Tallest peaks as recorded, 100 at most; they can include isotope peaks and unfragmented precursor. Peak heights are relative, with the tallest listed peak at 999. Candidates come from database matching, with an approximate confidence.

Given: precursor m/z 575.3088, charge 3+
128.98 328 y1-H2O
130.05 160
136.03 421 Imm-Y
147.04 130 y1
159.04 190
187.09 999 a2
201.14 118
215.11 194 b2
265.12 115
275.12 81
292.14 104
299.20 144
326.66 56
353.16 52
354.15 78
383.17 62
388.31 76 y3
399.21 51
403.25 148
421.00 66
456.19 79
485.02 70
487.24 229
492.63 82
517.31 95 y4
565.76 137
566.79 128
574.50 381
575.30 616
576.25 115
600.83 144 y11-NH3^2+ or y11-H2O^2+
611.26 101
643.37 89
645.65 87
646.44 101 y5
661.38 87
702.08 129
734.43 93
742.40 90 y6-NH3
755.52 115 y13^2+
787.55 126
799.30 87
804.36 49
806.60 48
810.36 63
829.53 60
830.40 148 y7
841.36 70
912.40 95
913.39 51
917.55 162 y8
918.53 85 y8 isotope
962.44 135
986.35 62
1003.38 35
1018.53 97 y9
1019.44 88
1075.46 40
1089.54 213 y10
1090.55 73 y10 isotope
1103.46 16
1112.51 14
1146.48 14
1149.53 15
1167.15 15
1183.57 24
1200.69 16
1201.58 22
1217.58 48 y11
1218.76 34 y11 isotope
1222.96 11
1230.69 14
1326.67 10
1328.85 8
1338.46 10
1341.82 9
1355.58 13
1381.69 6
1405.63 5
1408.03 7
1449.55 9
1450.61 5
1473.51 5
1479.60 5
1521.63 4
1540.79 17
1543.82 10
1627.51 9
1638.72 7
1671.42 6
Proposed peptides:
1. TIEYQATSALEEKIK | 99%
PTMs: none
Elemental formula: C76H126N18O27
Error: +0.3 ppm
Matched intensity: 41%
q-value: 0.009
Taxon: Xenopus laevis
Neutral mass: 1722.905 Da

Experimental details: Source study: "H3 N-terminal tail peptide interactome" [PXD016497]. Material from Xenopus laevis was analysed. The sample: material: egg extract; extract: biotinylated H3.3 N-terminal tail peptide pull-down, streptavidin beads. For digestion, trypsin was used. Measured on Orbitrap Fusion (HCD). Fragment masses are of low resolution, good to about 0.5 m/z.